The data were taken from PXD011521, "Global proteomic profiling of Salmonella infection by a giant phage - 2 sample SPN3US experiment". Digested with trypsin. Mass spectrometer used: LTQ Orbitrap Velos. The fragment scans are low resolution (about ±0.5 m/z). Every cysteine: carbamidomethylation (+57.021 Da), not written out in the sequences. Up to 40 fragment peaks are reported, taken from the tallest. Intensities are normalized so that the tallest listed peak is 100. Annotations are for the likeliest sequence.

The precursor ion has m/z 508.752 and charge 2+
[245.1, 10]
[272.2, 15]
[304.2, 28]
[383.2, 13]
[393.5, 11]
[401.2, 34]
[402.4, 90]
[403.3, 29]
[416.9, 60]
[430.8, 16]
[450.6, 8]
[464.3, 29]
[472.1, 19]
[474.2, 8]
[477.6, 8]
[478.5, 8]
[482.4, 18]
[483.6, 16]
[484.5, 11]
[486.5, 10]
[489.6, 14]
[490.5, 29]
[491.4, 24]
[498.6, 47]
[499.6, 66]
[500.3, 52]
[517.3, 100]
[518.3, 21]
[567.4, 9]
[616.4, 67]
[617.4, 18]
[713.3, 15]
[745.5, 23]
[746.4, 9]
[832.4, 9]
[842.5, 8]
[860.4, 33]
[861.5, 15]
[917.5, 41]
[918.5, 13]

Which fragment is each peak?
272.2: b3 | 304.2: y2 | 383.2: b4-H2O | 401.2: b4 | 403.3: y3 | 430.8: y7^2 | 499.6: p-H2O^2 | 517.3: y4 | 518.3: y4+i | 616.4: y5 | 617.4: y5+i | 713.3: b7 | 745.5: y6 | 746.4: y6+i | 860.4: y7 | 861.5: y7+i | 917.5: y8 | 918.5: y8+i

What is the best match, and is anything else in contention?
VGDEVNVER
Probability: 99%

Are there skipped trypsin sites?
None present.

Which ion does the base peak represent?
The peak at m/z 517.3 is y4: the last 4 residues (NVER), charge 1+.

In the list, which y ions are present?
y2, y3, y4, y5, y6, y7 and y8.

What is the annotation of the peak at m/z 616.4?
Identity of m/z 616.4: y5 - the last 5 residues (VNVER), charge 1+.